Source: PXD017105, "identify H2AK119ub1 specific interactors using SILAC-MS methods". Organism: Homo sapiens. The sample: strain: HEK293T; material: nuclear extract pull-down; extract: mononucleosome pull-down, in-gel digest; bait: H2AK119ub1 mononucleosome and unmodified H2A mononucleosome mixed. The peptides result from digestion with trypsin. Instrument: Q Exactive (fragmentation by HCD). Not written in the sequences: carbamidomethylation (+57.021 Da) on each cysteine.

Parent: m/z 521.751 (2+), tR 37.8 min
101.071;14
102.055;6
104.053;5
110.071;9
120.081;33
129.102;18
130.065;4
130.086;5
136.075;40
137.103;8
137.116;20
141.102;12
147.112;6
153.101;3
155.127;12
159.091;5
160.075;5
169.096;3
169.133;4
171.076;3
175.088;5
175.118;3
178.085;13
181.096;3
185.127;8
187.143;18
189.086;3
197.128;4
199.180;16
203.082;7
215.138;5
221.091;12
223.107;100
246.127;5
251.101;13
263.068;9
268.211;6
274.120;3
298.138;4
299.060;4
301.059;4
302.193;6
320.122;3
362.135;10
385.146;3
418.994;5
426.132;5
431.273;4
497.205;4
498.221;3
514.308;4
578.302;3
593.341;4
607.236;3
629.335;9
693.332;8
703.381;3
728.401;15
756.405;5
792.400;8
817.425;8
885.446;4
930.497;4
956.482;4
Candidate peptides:
1) SYVDM(ox)YLK(+8): 0.70
Neutral mass: 1041.487 Da
Fragment matches:
* 155.127 = y1
* 268.211 = y2
* 431.273 = y3
* 578.302 = y4
* 693.332 = y5
* 792.400 = y6
* 251.101 = b2
* 137.116 = y1-H2O
* 514.308 = y4-CH4SO
* 629.335 = y5-CH4SO
* 728.401 = y6-CH4SO
* 223.107 = a2
* 362.135 = int(VDM(ox))
* 426.132 = int(DM(ox)Y)
* 104.053 = immonium M
* 136.075 = immonium Y